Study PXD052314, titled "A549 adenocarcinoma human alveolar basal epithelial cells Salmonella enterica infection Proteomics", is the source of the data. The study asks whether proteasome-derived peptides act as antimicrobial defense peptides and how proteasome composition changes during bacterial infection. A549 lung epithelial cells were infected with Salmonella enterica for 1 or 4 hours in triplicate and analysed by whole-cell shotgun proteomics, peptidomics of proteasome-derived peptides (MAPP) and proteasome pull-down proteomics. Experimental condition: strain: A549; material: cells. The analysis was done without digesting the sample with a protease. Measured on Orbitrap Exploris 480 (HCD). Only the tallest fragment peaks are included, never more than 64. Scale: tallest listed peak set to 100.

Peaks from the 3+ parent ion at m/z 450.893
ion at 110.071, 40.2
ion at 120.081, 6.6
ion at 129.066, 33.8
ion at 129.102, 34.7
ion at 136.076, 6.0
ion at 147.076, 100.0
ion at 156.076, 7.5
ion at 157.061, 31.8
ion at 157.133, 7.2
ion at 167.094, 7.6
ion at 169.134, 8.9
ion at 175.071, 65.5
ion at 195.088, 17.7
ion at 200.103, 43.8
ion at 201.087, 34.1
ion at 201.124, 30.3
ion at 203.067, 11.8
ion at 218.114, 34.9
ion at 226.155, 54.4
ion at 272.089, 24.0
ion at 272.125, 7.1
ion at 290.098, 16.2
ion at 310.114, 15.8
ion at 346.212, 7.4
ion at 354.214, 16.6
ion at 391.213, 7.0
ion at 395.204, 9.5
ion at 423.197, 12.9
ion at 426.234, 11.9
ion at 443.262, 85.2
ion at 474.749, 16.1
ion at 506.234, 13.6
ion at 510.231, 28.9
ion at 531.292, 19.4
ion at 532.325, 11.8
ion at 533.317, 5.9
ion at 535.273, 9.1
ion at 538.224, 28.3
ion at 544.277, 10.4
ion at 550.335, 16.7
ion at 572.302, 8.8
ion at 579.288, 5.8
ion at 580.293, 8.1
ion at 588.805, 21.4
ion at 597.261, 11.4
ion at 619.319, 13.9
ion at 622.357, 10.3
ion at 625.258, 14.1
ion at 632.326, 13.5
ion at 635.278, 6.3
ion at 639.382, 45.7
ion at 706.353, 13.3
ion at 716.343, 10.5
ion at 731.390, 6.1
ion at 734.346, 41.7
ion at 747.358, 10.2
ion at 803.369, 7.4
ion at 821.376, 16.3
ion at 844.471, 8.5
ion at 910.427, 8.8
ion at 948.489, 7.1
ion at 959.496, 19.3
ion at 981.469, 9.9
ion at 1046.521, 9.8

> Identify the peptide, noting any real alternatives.
SSDLDGHPVPKQA
How sure: 0.99
Other possibilities: none in contention

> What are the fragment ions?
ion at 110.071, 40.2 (immonium H)
ion at 120.081, 6.6 (?)
ion at 129.066, 33.8 (?)
ion at 129.102, 34.7 (?)
ion at 136.076, 6.0 (?)
ion at 147.076, 100.0 (a2)
ion at 156.076, 7.5 (?)
ion at 157.061, 31.8 (b2-H2O)
ion at 157.133, 7.2 (?)
ion at 167.094, 7.6 (int. GH-CO)
ion at 169.134, 8.9 (?)
ion at 175.071, 65.5 (b2)
ion at 195.088, 17.7 (int. GH)
ion at 200.103, 43.8 (y2-H2O)
ion at 201.087, 34.1 (y2-NH3)
ion at 201.124, 30.3 (?)
ion at 203.067, 11.8 (int. SD)
ion at 218.114, 34.9 (y2)
ion at 226.155, 54.4 (int. PK)
ion at 272.089, 24.0 (b3-H2O)
ion at 272.125, 7.1 (?)
ion at 290.098, 16.2 (b3)
ion at 310.114, 15.8 (int. DGH)
ion at 346.212, 7.4 (y3)
ion at 354.214, 16.6 (int. PKQ)
ion at 391.213, 7.0 (?)
ion at 395.204, 9.5 (?)
ion at 423.197, 12.9 (int. LDGH)
ion at 426.234, 11.9 (y4-NH3)
ion at 443.262, 85.2 (y4)
ion at 474.749, 16.1 (y9 2+)
ion at 506.234, 13.6 (?)
ion at 510.231, 28.9 (?)
ion at 531.292, 19.4 (y10 2+)
ion at 532.325, 11.8 (?)
ion at 533.317, 5.9 (?)
ion at 535.273, 9.1 (?)
ion at 538.224, 28.3 (?)
ion at 544.277, 10.4 (?)
ion at 550.335, 16.7 (int. PVPKQ)
ion at 572.302, 8.8 (?)
ion at 579.288, 5.8 (?)
ion at 580.293, 8.1 (y11-NH3 2+)
ion at 588.805, 21.4 (y11 2+)
ion at 597.261, 11.4 (?)
ion at 619.319, 13.9 (?)
ion at 622.357, 10.3 (y6-NH3)
ion at 625.258, 14.1 (?)
ion at 632.326, 13.5 (y12 2+)
ion at 635.278, 6.3 (?)
ion at 639.382, 45.7 (y6)
ion at 706.353, 13.3 (?)
ion at 716.343, 10.5 (?)
ion at 731.390, 6.1 (?)
ion at 734.346, 41.7 (?)
ion at 747.358, 10.2 (?)
ion at 803.369, 7.4 (?)
ion at 821.376, 16.3 (?)
ion at 844.471, 8.5 (?)
ion at 910.427, 8.8 (?)
ion at 948.489, 7.1 (y9)
ion at 959.496, 19.3 (?)
ion at 981.469, 9.9 (?)
ion at 1046.521, 9.8 (?)

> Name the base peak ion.
The peak at m/z 147.076 is a2: the first 2 residues (SS), charge 1+, minus CO.

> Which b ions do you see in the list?
b2 and b3.

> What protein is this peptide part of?
Transketolase (TKT, P29401, Homo sapiens), residues 104 to 116.